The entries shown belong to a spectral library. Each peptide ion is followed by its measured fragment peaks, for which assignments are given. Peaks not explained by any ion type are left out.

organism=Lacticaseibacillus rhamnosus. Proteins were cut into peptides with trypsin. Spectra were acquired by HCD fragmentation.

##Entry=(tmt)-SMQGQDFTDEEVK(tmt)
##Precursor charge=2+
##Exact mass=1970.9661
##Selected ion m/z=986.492
# Peak m/z	intensity	Ion
230.170	9999	cleaved tag
376.276	5640	y1
475.343	5016	y2
576.303	2421	b3
733.432	2598	y4
848.460	2631	y5
876.409	3628	b6
977.485	4359	p-18^2+
1239.551	6260	b9
Match probability: 0.99